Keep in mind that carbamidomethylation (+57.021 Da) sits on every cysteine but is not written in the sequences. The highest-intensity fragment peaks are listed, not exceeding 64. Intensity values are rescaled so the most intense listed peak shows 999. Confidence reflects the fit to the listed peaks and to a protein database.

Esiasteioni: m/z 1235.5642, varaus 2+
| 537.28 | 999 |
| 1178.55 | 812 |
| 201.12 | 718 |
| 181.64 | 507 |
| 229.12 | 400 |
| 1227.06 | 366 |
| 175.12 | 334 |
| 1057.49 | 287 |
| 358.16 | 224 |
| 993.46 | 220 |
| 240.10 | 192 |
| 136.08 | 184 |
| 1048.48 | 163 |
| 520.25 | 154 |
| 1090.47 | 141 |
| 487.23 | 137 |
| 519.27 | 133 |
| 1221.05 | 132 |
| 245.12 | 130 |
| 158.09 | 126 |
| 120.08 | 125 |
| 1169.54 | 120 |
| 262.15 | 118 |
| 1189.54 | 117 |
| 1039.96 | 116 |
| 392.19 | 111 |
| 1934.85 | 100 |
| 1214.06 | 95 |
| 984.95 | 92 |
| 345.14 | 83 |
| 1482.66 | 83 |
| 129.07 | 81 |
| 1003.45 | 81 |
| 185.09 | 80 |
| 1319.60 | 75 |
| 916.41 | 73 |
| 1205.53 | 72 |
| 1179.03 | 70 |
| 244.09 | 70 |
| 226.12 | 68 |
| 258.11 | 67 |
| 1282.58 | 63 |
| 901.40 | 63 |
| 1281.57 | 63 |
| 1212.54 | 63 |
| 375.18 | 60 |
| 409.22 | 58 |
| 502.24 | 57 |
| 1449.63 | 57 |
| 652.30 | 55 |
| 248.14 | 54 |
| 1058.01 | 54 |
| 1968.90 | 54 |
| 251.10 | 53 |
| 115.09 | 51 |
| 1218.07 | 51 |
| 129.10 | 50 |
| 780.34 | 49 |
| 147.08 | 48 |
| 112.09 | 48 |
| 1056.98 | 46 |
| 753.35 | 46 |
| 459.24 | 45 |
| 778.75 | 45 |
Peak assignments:
ion	m/z
y(1)	175.12
y(2)	262.15
y(3)	409.22
y(4)	537.28
y(5)	652.30
y(6)	753.35
y(7)	916.41
y(8)	1003.45
y(9)	1090.47
y(10)	1189.54
y(17)++	1056.98
b(2)	229.12
b(3)	358.16
b(10)	1281.57
y(1)-NH3	158.09
y(2)-NH3	245.12
y(3)-NH3	392.19
y(4)-H2O	519.27
y(4)-NH3	520.25
y(19)-NH3++	1169.54
b(15)-NH3++	901.40
a(2)	201.12
prec-NH3++	1227.06
internal PS	185.09
internal QP	226.12
internal EQ-H2O	240.10
internal DQ	244.09
internal SY	251.10
internal EQ	258.11
immonium R-NH3	112.09
immonium F	120.08
immonium Y	136.08
Proposed peptide: DLEQPSYRYEVSSYTDQFSR
Conf.: 99%
Formula: C108H156N28O39
Error: +2.2 ppm
Intensity explained: 59%
Protein: Tight junction protein 1 (Tjp1, P39447)
Location: 1053-1072
Taxon: Mus musculus
Measured neutral mass: 2469.114 Da
Order not shown by the fragments: D1-L2, Q4-E10

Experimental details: This one is from Mus musculus. Conditions of this sample: material: keratinocytes; genotype: Cre-inducible TurboID-MAP3K1 transgenic. Protease: trypsin. Fragmentation: HCD; instrument: Orbitrap Eclipse.